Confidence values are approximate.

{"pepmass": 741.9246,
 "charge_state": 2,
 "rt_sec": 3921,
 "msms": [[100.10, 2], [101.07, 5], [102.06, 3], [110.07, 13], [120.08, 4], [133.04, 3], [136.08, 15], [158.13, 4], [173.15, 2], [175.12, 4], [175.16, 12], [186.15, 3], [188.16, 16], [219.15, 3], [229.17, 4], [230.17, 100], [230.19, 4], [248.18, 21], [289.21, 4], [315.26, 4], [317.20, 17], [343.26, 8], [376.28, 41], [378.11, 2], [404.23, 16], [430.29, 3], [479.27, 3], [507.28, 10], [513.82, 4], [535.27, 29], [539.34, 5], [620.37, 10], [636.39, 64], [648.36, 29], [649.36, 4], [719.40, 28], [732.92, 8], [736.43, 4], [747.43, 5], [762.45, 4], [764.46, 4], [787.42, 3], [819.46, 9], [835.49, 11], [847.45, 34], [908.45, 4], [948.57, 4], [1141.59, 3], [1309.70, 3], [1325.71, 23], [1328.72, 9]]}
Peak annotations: y1 +K[TMT6plex] (376.28); y2 +Y (539.34); y3 +P (636.39); y4 +Q (764.46); y5 +A (835.49); y6 +L (948.57); b1 +[TMT6plex]-S (317.20); b2 +S (404.23); b3 +M (535.27); b4 +L (648.36); b5 +A (719.40); b6 +Q (847.45); y4-NH3 (747.43); a1 (289.21); a3 (507.28); a4 (620.37); a6 (819.46); precursor-H2O++ (732.92); immonium Q (101.07); immonium Y (136.08); cleaved tag (230.17)
Best match: [TMT6plex]-SSMLAQPYK[TMT6plex]
Confidence in the match: 99%
PTMs: a TMT 6/10/11-plex tag on the N-terminus and a TMT 6/10/11-plex tag on K9
Formula: C61[13C]8H113N13[15N]2O18S
Theoretical neutral mass: 1481.8318 Da
Mass error: +1.9 ppm
Intensity explained: 71%
Bonds covered: 8 of 8
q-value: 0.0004
Protein match: Complement C3 (C3, A0ABI8ASK7)
Neutral mass: 1481.835 Da
Cleavage: one end was not made by the enzyme

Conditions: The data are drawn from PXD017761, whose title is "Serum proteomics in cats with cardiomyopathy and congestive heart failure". Biological source: Felis catus. Proteolysis: trypsin. Tandem mass spectra were obtained on Q Exactive.